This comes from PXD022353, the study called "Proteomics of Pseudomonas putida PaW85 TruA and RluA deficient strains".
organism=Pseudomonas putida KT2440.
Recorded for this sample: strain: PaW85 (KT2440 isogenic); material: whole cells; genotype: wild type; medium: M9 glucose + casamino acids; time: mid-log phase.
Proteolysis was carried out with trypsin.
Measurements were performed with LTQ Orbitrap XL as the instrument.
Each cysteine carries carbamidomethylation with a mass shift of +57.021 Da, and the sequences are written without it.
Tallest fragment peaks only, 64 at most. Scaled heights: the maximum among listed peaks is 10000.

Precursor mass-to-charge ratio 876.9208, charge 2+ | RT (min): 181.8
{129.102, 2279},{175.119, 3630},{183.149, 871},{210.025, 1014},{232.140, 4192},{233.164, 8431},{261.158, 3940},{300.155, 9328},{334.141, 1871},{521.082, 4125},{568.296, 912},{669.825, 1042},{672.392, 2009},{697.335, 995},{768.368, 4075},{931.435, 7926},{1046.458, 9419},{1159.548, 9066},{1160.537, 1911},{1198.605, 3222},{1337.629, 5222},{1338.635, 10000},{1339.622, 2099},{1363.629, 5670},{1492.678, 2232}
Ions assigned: {"175.119": "y1", "233.164": "a2", "261.158": "b2", "334.141": "FEG internal", "568.296": "y4", "697.335": "y5", "768.368": "y6", "931.435": "y7", "1046.458": "y8", "1159.548": "y9", "1363.629": "y11", "1492.678": "y12"}
Matches: {"LFEGFLDYAEQHQR": "99%"}
Calculated monoisotopic mass: 1751.8267 Da; Intensity explained: 55%; Bonds covered: 9 of 13; Protein's organism: Pseudomonas putida; Neutral mass: 1751.827 Da; Residues the ladder does not order: L1-F2, G4-F5, Q11-Q13